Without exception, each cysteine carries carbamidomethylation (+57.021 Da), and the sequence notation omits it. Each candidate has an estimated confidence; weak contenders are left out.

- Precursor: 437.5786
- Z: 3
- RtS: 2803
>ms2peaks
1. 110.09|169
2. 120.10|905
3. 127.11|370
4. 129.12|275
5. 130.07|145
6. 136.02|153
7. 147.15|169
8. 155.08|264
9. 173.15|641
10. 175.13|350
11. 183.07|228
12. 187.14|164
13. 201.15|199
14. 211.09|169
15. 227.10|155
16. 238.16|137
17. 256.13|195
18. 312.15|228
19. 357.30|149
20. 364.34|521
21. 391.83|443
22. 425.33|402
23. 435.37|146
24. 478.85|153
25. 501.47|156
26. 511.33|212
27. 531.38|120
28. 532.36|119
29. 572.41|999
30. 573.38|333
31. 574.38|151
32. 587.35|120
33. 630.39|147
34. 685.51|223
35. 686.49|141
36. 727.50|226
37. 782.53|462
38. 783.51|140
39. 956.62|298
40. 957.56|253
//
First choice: GPTVSSPIFLHR
Conf.: 99%
Not ruled out: none
Modified residues: none; Molecular formula: C60H95N17O16; Matched intensity: 58%; Cleavages seen: 9 of 11; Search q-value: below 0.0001; Protein match: Peptidase, M28 family protein (TGME49_225850, S8F0T7); Position in protein: 1346-1357; Neutral mass: 1309.714 Da; Residues whose order the peaks leave open: G1-P2, T3-V4
Assigned peaks: 110.09 imm(H), 120.10 imm(F), 127.11 a2, 155.08 b2, 175.13 y1, 238.16 b3-18, 312.15 y2, 391.83 y6^2, 425.33 y3, 435.37 y7^2, 478.85 y8^2, 511.33 b6-18, 572.41 y4, 573.38 y4 isotope, 685.51 y5, 782.53 y6, 783.51 y6 isotope, 956.62 y8

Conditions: Sample species: Toxoplasma gondii. Proteolysis: trypsin. Instrument of acquisition: Orbitrap Eclipse. Fragments were measured at unit resolution, so match them within 0.5 m/z.